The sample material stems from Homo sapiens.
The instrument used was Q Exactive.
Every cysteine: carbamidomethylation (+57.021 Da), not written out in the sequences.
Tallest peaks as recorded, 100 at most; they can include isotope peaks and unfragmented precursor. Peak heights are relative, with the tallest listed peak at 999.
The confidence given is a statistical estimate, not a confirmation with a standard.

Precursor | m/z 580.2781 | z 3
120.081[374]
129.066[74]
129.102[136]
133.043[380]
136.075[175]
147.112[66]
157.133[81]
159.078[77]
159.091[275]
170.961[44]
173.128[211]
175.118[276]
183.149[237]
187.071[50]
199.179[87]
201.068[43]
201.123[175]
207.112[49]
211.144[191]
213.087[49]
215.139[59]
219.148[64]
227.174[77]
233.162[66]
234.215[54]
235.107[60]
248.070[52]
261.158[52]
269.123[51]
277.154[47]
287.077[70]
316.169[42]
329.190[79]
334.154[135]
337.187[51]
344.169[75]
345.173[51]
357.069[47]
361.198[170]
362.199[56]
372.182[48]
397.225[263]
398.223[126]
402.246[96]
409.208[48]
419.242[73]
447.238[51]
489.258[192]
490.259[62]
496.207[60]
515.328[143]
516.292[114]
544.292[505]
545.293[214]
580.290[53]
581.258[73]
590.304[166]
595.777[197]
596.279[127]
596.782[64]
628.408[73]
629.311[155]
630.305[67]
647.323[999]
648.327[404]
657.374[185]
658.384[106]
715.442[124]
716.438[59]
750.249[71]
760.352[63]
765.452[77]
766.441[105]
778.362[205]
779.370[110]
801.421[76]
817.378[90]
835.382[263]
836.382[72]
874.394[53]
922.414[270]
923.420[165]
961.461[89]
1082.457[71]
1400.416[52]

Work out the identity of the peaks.
immonium F (120.081) | immonium C(cam) (133.043) | int GT (159.078) | immonium W (159.091) | y1 (175.118) | a2 (183.149) | b2 (211.144) | int FI-CO (233.162) | int CS (248.070) | int FI (261.158) | int WF (334.154) | y2-NH3 (344.169) | y2 (361.198) | y2+i (362.199) | b3 (397.225) | b3+i (398.223) | int LWF (447.238) | y3 (489.258) | y3+i (490.259) | a4 (516.292) | b4 (544.292) | b4+i (545.293) | y4 (590.304) | y5-H2O (629.311) | y5-NH3 (630.305) | y5 (647.323) | y5+i (648.327) | b5 (657.374) | b5+i (658.384) | y6-H2O (760.352) | y6 (778.362) | y6+i (779.370) | y7 (835.382) | y7+i (836.382) | y8 (922.414) | y8+i (923.420) | b8 (961.461) | y9 (1082.457)

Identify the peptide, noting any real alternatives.
PLWFICSGMGTQWR, 0.99

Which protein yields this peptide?
Fatty acid synthase (FASN, P49327), residues 491 to 504.

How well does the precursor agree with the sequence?
Calculation gives m/z 580.2779, hence an error of +0.3 ppm.

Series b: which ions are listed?
b2, b3, b4, b5 and b8.